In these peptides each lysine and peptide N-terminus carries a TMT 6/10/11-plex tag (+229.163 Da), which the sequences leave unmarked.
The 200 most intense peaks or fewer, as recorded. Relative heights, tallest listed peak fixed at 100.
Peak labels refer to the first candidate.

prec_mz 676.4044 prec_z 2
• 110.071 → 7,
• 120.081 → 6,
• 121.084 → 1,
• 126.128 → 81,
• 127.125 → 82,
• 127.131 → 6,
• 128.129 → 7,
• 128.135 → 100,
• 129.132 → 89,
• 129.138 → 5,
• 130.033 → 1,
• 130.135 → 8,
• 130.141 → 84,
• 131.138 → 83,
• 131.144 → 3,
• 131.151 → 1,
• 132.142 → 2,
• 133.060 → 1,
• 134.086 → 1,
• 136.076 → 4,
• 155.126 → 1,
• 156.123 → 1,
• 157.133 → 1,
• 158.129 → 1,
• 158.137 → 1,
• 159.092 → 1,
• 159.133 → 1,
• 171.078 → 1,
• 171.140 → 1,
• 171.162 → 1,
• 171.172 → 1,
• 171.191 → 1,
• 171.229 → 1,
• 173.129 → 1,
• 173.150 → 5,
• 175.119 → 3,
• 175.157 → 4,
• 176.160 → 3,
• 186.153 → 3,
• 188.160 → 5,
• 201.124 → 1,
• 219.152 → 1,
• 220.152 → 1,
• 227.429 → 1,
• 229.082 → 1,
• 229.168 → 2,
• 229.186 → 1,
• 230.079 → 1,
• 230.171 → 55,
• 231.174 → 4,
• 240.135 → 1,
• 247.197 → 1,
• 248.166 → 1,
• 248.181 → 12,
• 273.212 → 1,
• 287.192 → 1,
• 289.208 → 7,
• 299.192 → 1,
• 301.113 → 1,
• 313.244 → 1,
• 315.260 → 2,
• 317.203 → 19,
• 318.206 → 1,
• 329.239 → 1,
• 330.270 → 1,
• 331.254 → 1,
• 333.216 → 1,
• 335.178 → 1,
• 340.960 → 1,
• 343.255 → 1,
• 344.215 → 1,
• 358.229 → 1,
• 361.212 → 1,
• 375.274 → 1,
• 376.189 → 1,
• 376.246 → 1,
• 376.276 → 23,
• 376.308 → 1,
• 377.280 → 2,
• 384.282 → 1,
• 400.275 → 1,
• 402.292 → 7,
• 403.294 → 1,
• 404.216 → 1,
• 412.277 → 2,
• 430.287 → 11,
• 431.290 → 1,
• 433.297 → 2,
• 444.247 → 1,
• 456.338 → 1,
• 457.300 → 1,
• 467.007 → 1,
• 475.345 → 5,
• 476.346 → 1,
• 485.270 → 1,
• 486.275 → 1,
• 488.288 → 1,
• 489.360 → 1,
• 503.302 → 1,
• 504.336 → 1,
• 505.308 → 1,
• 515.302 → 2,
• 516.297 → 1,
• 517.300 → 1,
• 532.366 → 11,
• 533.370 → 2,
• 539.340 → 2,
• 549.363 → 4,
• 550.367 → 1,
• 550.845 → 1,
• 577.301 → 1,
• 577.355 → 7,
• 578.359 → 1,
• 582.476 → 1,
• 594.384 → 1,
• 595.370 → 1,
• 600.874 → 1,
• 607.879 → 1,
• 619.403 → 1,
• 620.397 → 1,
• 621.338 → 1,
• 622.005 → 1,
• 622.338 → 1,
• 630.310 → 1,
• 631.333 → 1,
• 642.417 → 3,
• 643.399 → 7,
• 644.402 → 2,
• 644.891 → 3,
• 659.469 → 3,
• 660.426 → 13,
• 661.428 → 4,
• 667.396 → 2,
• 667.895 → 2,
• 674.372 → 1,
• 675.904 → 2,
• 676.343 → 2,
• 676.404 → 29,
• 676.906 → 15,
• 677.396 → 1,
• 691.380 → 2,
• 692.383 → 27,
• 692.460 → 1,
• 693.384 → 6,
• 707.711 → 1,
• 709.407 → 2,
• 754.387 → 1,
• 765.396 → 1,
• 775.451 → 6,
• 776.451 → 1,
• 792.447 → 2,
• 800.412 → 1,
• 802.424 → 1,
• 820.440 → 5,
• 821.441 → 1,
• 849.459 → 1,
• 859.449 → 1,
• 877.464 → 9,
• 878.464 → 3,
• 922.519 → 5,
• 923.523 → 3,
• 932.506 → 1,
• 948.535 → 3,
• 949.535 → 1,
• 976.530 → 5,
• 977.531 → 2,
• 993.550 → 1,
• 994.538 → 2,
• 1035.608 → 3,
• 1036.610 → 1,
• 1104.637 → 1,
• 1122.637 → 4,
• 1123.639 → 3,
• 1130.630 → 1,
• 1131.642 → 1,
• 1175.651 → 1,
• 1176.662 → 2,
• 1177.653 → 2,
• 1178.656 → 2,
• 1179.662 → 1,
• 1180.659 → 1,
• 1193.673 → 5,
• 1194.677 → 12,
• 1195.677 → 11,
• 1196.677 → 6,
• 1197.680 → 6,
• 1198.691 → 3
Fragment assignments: 376.276 is y1 +K, 475.345 is y2 +V, 532.366 is y3 +G, 660.426 is y4 +Q, 775.451 is y5 +D, 922.519 is y6 +F, 1035.608 is y7 +L, 317.203 is b1 +S, 430.287 is b2 +L, 577.355 is b3 +F, 692.383 is b4 +D, 820.440 is b5 +Q, 877.464 is b6 +G, 976.530 is b7 +V, 642.417 is y4-H2O, 643.399 is y4-NH3, 412.277 is b2-H2O, 674.372 is b4-H2O, 802.424 is b5-H2O, 859.449 is b6-H2O, 289.208 is a1, 402.292 is a2, 549.363 is a3, 792.447 is a5, 948.535 is a7, 667.396 is precursor-H2O++, 676.404 is precursor++, 301.113 is internal-DQG, 376.189 is internal-LFD, 120.081 is immonium F, 230.171 is whole tag, 126.128 is reporter ion, 127.125 is reporter ion, 127.131 is reporter ion, 128.129 is reporter ion, 128.135 is reporter ion, 129.132 is reporter ion, 129.138 is reporter ion, 130.135 is reporter ion, 130.141 is reporter ion, 131.138 is reporter ion, 131.144 is reporter ion, 131.151 is reporter ion, 121.084 is immonium F iso1, 132.142 is reporter ion iso1, 231.174 is whole tag iso1, 318.206 is b1 iso1, 377.280 is y1 iso1, 403.294 is a2 iso1, 431.290 is b2 iso1, 476.346 is y2 iso1, 533.370 is y3 iso1, 550.367 is a3 iso1, 578.359 is b3 iso1, 644.402 is y4-NH3 iso1, 661.428 is y4 iso1, 667.895 is precursor-H2O++ iso1, 676.906 is precursor++ iso1, 693.384 is b4 iso1, 776.451 is y5 iso1, 821.441 is b5 iso1, 878.464 is b6 iso1, 923.523 is y6 iso1, 949.535 is a7 iso1, 977.531 is b7 iso1, 1036.610 is y7 iso1
Top candidate: SLFDQGVK, very high
Molecular formula: C56[13C]8H104N12[15N]2O17
Error: +2.2 ppm
Explained intensity: 82%
Backbone bonds with an ion: 7 of 7
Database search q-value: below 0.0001
Protein: GA-binding protein alpha chain (GABPA, Q06546)
Residues: 80-87
Protein's organism: Homo sapiens
Order not fixed by the main ion series: none

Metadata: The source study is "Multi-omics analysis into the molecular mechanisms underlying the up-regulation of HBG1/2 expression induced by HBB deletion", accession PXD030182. The sample was obtained from Homo sapiens. The sample: strain: HUDEP2; material: cells; mixed conditions: wild type and HBB knockout. Enzyme used for proteolysis: trypsin. The fragmentation method was HCD, and the measurements were made on LTQ Orbitrap.